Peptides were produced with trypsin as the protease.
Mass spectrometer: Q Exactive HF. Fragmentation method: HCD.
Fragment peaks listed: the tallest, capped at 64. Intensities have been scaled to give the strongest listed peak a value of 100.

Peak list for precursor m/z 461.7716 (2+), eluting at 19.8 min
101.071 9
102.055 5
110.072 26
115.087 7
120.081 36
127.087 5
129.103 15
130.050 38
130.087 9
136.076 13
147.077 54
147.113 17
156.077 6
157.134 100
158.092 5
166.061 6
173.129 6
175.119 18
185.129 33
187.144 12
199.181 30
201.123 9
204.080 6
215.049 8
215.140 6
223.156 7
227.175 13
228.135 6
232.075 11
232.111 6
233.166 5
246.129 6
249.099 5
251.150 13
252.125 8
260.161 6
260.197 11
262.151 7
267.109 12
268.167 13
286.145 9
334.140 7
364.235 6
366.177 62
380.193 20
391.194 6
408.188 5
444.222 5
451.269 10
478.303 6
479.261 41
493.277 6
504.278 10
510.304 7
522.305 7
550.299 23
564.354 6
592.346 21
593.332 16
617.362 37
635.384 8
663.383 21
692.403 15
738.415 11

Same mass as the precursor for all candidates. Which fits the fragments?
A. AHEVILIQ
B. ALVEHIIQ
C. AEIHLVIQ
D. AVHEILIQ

(B)

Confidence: high
Peak annotations: 147.077 y1 | 260.161 y2 | 510.304 y4 | 738.415 y6 | 185.129 b2 | 550.299 b5 | 663.383 b6 | 130.050 y1-NH3 | 493.277 y4-NH3 | 157.134 a2 | 522.305 a5 | 635.384 a6 | 364.235 HII internal | 366.177 VEH internal | 380.193 EHI internal | 479.261 LVEH internal | 101.071 imm Q | 102.055 imm E | 110.072 imm H